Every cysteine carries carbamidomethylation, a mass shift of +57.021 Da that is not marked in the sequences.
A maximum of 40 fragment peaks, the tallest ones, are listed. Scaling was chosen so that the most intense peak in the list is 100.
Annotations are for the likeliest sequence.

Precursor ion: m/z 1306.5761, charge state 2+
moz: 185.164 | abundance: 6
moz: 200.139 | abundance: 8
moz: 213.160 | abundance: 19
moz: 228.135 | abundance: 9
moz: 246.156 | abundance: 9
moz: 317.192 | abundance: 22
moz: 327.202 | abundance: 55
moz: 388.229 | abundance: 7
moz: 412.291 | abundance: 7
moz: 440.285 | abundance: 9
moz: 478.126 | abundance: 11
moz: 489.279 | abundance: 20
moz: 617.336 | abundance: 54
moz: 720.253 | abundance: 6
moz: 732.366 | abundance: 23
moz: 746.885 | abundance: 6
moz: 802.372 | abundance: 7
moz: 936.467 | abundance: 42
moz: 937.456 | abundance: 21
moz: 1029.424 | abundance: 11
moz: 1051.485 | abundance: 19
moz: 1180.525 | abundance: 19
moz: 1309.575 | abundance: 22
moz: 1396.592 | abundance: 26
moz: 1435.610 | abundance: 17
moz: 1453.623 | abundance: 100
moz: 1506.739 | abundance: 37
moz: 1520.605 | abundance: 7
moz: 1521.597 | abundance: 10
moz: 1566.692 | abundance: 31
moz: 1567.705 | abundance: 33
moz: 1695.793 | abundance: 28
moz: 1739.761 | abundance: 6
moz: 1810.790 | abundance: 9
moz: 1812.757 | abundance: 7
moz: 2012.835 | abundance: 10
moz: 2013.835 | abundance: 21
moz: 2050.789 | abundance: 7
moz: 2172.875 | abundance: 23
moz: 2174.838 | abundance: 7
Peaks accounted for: {"246.156": "y2", "317.192": "y3", "388.229": "y4", "489.279": "y5", "617.336": "y7", "732.366": "y8", "936.467": "y10", "1051.485": "y11", "1180.525": "y12", "1309.575": "y13", "1396.592": "y14", "1453.623": "y15", "1566.692": "y16", "1810.790": "y18", "2012.835": "y20", "2172.875": "y21", "213.160": "b2", "327.202": "b3", "440.285": "b4", "802.372": "b7", "1435.610": "y15-H2O", "1029.424": "b9-NH3", "185.164": "a2", "412.291": "a4", "200.139": "int. LN-CO", "228.135": "int. LN", "478.126": "int. CSDD", "1567.705": "y16 iso1", "2013.835": "y20 iso1"}
Best candidate: VLNICSDDELGSEEDGFDGATAAAR, 0.99
Modifications: only the fixed ones
Monoisotopic mass: 2611.1344 Da
Matched intensity: 82%
Protein: Protein phosphatase 3 catalytic subunit alpha (PPP3CA, Q08209)
Position in protein: 368-392
Measured neutral mass: 2611.138 Da

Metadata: The sample material stems from Homo sapiens. The sample: material: peripheral blood mononuclear cell nuclear extract; treatment: none (nuclear proteome); extract: nuclear extract, FASP digest; method: label-free, SAX fractionation; fraction: SAX pH 3. Acquired with HCD fragmentation.